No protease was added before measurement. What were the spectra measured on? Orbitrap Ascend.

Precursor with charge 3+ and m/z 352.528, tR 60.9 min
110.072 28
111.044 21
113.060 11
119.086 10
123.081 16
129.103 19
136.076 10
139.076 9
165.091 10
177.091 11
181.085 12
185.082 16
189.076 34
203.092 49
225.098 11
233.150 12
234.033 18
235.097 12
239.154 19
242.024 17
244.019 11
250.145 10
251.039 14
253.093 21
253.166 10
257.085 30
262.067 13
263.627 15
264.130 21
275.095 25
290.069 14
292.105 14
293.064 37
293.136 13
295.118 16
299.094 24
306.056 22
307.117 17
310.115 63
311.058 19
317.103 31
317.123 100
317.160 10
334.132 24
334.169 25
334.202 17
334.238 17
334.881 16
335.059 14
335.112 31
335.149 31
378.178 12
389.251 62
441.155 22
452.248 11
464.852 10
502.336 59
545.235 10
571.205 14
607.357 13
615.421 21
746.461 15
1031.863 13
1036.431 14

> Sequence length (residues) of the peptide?
The peptide is 9 residues long.

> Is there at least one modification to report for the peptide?
No modifications to list.

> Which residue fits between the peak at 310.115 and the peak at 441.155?
Here the gap is 131.040, a match for methionine (M) with its residue mass of 131.040.

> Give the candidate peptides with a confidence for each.
1. GDHMIIRTL - 0.99

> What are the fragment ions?
110.072 -> Imm-H; 233.150 -> y2; 292.105 -> b3-18; 310.115 -> b3; 334.169 -> b6(2+); 389.251 -> y3; 441.155 -> b4; 502.336 -> y4; 615.421 -> y5; 746.461 -> y6

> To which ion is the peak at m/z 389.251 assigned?
m/z 389.251 is due to y3, that is, the last 3 residues (RTL), charge 1+.

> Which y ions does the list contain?
y2, y3, y4, y5 and y6.

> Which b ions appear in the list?
b3, b4 and b6.

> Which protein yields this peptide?
Retinol-binding protein 1 (RBP1, P09455), residues 47 to 55.